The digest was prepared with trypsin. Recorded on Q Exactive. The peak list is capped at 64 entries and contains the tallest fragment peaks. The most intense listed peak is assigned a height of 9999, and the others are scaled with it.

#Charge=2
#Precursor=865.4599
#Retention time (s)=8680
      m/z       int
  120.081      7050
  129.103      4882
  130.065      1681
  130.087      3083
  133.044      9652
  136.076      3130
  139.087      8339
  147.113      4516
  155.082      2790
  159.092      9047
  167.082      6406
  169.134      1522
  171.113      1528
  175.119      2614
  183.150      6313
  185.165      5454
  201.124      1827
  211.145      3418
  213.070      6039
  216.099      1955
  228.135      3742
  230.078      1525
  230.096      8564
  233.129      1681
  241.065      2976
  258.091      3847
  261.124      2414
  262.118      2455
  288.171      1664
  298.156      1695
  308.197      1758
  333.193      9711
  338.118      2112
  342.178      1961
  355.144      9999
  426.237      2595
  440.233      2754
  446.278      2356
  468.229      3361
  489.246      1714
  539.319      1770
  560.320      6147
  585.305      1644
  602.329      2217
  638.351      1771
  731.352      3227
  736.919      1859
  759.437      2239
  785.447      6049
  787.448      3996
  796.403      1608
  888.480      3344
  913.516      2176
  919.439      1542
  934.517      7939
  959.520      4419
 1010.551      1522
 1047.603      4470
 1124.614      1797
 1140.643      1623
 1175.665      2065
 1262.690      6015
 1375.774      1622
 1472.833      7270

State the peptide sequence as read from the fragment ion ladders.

At charge 2+, a precursor m/z of 865.4599 gives a neutral mass of 1728.905 Da.

Beginning at water plus a proton (19.018), read the y ions from the C-terminus:
y1 147.113: +128.095 = K
y2 333.193: +186.080 = W
y3 446.278: +113.085 = L/I
y4 560.320: +114.042 = N
y6 787.448: +227.128 = possibly A + R, or L/I + N, or Q + V (order not shown)
y7 934.517: +147.069 = F
y8 1047.603: +113.086 = L/I
y9 1175.665: +128.062 = Q
y10 1262.690: +87.025 = S
y11 1375.774: +113.084 = L/I
y12 1472.833: +97.059 = P
MH+ minus the last y ion: 257.08 = possibly C(+57.02) + P (order not shown)

Beginning at a proton (1.007), read the b ions from the N-terminus:
b2 258.091: +257.084 = possibly C(+57.02) + P, or E + Q (order not shown)
b3 355.144: +97.053 = P
b4 468.229: +113.085 = L/I
b(n) 796.403: +328.174 = a gap of unknown composition

What the steps support is [gap 257.084]PLSQLF[gap 227.128]NLWK; they leave the rest open. L is written for L/I.

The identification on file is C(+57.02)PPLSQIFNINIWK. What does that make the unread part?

C(+57.02)P weighs 257.083, for the gap of 257.084.
NI weighs 227.127, for the gap of 227.128.
Its calculated mass is 1728.902 Da, and the precursor gives 1728.905.

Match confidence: firm, 99%
Annotated peaks: 120.08: immonium F | 129.10: y1-H2O | 130.09: y1-NH3 | 133.04: a1 | 147.11: y1 | 159.09: immonium W | 183.15: int. PL-CO | 201.12: int. LS | 211.15: int. PL | 216.10: int. SQ | 228.14: int. NI | 230.10: a2 | 258.09: b2 | 262.12: int. FN | 308.20: int. PPL | 333.19: y2 | 342.18: int. NIN | 355.14: b3 | 426.24: int. PLSQ | 440.23: a4 | 446.28: y3 | 468.23: b4 | 489.25: int. FNIN | 539.32: int. PLSQI | 560.32: y4 | 736.92: y12^2 | 785.45: y13^2 | 787.45: y6 | 796.40: b7 | 934.52: y7 | 1047.60: y8 | 1175.67: y9 | 1262.69: y10 | 1375.77: y11 | 1472.83: y12